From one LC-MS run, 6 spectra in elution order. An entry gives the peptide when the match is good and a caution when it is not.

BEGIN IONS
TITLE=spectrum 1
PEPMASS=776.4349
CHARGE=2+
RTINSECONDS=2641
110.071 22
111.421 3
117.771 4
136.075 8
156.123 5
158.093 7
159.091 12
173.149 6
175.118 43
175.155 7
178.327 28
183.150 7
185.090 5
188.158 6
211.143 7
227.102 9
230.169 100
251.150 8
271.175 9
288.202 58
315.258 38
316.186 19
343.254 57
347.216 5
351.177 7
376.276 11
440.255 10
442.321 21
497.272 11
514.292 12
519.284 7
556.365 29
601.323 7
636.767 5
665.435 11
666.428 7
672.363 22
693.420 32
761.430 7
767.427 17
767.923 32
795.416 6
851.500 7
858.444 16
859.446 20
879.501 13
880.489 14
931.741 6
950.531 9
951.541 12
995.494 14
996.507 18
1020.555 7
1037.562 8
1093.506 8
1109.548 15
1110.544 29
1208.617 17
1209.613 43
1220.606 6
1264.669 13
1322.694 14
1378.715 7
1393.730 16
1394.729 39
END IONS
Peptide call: [TMT6plex]-IVNHWASPELR isolated at M+1
Confidence: almost certain
Assigned peaks:
230.169: cleaved tag
288.202: y2
343.254: b1
175.118: y1
1209.613: y10 isotope
315.258: a1
767.923: p-NH3(2+) isotope
693.420: b4
556.365: b3
1110.544: y9 isotope
110.071: Imm-H
672.363: y6
442.321: b2
859.446: y7 isotope
996.507: y8 isotope
767.427: p-NH3(2+)
1208.617: y10
858.444: y7
1109.548: y9
995.494: y8
879.501: b5
514.292: y4
951.541: b6 isotope
159.091: Imm-W
497.272: y4-NH3
440.255: b5(2+)
227.102: int(PE)
950.531: b6
271.175: y2-NH3
1037.562: b7
851.500: a5
158.093: y1-NH3
351.177: int(VNH)
601.323: y5
519.284: b7(2+)
1020.555: b7-NH3
185.090: int(SP)

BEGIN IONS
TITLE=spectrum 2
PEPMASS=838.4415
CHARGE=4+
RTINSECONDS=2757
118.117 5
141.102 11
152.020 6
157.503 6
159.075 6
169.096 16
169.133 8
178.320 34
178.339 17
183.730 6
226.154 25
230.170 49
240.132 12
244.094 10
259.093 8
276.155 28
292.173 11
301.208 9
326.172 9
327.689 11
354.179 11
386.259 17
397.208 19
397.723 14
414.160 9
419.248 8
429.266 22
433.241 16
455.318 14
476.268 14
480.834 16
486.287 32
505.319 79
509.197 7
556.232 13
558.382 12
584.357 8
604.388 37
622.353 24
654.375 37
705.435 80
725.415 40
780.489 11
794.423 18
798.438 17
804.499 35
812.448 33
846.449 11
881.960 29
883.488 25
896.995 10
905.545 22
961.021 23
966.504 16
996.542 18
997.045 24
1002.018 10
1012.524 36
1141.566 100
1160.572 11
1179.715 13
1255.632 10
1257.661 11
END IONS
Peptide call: AQGPAASAEEPK[TMT6plex]PVEAPAANSDQTVTVK[TMT6plex]E
Confidence: highly likely
Assigned peaks:
705.435: y4
505.319: y2
230.170: cleaved tag
604.388: y3
804.499: y5
881.960: b16(2+)
905.545: y6
397.208: int(PVEA)
240.132: int(PAA)
558.382: int(TVK[TMT6plex])
846.449: b15(2+)
354.179: b4
326.172: int(PVE)
584.357: int(EPK[TMT6plex])

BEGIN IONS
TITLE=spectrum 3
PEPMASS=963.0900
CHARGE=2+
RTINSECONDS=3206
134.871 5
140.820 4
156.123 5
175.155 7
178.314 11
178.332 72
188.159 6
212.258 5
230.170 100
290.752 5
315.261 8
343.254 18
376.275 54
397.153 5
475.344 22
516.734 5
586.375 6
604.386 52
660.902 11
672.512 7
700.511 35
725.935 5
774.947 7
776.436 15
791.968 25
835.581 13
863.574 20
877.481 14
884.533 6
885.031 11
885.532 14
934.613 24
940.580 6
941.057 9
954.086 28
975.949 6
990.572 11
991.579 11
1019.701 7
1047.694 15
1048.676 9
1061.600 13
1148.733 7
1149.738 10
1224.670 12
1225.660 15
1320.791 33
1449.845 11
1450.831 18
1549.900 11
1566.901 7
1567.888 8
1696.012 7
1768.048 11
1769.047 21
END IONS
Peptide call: [TMT6plex]-LK[TMT6plex]YALTGDEVK[TMT6plex] isolated at M+1
Confidence: almost certain
Assigned peaks:
230.170: cleaved tag
376.275: y1
604.386: y3
700.511: b2
1320.791: b8
934.613: b4
475.344: y2
863.574: b3
343.254: b1
1047.694: b5
776.436: y5
877.481: y6
1061.600: y8
835.581: a3
1224.670: y9
991.579: y7 isotope
990.572: y7
660.902: b8(2+)
1449.845: b9
1149.738: b6 isotope
315.261: a1
1019.701: a5
672.512: a2
1148.733: b6
586.375: y3-H2O

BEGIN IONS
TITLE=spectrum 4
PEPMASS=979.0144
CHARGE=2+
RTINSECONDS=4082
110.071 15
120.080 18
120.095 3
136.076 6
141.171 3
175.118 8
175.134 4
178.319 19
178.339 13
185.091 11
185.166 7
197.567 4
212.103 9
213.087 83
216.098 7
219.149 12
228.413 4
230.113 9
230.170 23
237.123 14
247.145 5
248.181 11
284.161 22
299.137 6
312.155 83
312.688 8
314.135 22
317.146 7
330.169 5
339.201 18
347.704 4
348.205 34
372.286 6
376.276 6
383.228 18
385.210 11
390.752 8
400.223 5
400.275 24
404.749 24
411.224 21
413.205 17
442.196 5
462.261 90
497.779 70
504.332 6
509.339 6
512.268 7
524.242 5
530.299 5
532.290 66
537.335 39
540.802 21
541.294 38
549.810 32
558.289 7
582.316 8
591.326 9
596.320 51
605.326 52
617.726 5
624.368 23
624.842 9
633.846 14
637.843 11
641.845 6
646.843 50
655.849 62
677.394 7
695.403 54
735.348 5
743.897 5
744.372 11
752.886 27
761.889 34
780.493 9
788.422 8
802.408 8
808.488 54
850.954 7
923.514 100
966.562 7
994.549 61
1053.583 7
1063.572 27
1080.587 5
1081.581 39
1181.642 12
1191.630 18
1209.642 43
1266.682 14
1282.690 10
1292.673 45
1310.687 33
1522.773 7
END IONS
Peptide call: [TMT6plex]-GIHSAIDASQTPDVVFA
Confidence: almost certain
Assigned peaks:
923.514: b7
312.155: int(PDV)
213.087: int(PD)
497.779: b8(2+)
532.290: b9-H2O(2+)
655.849: b11(2+)
994.549: b8
695.403: b5
808.488: b6
605.326: b10(2+)
596.320: b10-H2O(2+)
646.843: b11-H2O(2+)
1292.673: b11-H2O
1209.642: b10
1081.581: b9
537.335: b3
541.294: b9(2+)
761.889: b13(2+)
1310.687: b11
1063.572: b9-H2O
752.886: b13-H2O(2+)
400.275: b2
624.368: b4
230.170: cleaved tag
314.135: int(TPD)
411.224: int(PDVV)
120.080: Imm-F
1191.630: b10-H2O
413.205: int(TPDV)
110.071: Imm-H
237.123: y2
219.149: int(VF-CO)
1181.642: a10
185.091: int(PD-CO)
1282.690: a11
780.493: a6
212.103: int(QT-H2O)
230.113: int(QT)
1053.583: a9
677.394: b5-H2O
558.289: int(PDVVF)
216.098: int(SQ)
1522.773: b13
966.562: a8
317.146: int(SQT)
299.137: int(SQT-H2O)
509.339: a3
442.196: int(QTPD)
247.145: int(VF)

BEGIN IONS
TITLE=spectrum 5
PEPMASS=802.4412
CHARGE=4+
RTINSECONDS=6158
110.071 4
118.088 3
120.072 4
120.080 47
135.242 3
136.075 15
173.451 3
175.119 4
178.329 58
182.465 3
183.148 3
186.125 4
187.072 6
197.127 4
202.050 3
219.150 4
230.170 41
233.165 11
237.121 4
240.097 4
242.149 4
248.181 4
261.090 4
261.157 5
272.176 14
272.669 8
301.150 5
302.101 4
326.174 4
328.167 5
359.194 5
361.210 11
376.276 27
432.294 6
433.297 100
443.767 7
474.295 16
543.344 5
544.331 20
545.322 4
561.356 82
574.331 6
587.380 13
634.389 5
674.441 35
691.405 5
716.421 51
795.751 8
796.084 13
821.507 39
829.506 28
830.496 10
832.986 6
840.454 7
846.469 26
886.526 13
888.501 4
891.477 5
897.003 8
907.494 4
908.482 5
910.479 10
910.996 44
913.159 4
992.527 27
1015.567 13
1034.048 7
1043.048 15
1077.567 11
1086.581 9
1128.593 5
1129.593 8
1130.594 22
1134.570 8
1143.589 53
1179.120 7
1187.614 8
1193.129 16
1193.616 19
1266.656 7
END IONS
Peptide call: [TMT6plex]-MILELGEDGFK[TMT6plex]EYTSNVFLQGK[TMT6plex] isolated at M+1
Confidence: almost certain
Assigned peaks:
433.297: y2
561.356: y3
1143.589: b16(2+)
716.421: b4
120.080: Imm-F
910.996: b12(2+)
230.170: cleaved tag
821.507: y5
674.441: y4
829.506: b5
992.527: b13(2+)
376.276: y1
846.469: b11(2+)
1130.594: b8
544.331: y3-NH3
474.295: b2
1193.129: b17(2+)
136.075: Imm-Y
1043.048: b14(2+)
1015.567: b7
886.526: b6
587.380: b3
361.210: b1
1077.567: b15-H2O(2+)
1187.614: b9
272.669: y3-NH3(2+)
1266.656: b18(2+)
1034.048: b14-H2O(2+)
187.072: int(GE)
543.344: y3-H2O
301.150: int(SNV)
242.149: int(LQ)
302.101: int(GED)

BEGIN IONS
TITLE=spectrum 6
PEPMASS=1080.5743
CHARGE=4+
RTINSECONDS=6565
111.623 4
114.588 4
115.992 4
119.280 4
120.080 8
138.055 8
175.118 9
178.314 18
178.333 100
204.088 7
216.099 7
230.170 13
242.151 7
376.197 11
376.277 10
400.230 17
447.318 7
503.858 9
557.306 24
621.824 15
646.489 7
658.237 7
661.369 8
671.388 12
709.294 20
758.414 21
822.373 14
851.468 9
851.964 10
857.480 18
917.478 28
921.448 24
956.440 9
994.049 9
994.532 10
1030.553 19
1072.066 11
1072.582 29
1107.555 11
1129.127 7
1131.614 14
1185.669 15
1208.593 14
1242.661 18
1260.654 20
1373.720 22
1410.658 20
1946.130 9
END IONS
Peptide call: [TMT6plex]-RHEGLPGLAVQ[Deamidated]WGAIGDVGILVETMSTNDTIVSGTLPQR isolated at M+1
Confidence: more likely than not
Alternative assignments: [TMT6plex]-RHEGLPGLAVQWGAIGDVGILVETMSTN[Deamidated]DTIVSGTLPQR isolated at M+1, less likely; [TMT6plex]-RHEGLPGLAVQWGAIGDVGILVETMSTNDTIVSGTLPQR isolated at M+2, less likely
Assigned peaks for the leading candidate:
1072.582: b19(2+)
917.478: y36(4+)
758.414: y7
857.480: y8
400.230: y3
1185.669: b21(2+)
230.170: cleaved tag
671.388: y6
1107.555: y21-H2O(2+)
851.964: b14(2+)
994.532: b17(2+)
175.118: y1
1129.127: b20(2+)
242.151: int(GLA)

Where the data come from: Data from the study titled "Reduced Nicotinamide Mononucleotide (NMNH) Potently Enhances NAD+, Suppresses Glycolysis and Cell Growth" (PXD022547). The sample under study is from Homo sapiens. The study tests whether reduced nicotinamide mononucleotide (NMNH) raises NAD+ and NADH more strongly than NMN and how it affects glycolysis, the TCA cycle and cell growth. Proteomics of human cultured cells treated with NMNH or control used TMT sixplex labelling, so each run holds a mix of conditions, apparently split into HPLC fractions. Proteins extracted in 8 M urea, reduced, alkylated, trypsin digested 14 h, TMT sixplex labelled, pooled, desalted, HPLC fractionated; nano-LC-MS/MS on Orbitrap Fusion Lumos in data-dependent acquisition. Sample conditions: material: cultured cells. Protease used: trypsin. Note that the data were acquired on Orbitrap Fusion Lumos with HCD fragmentation.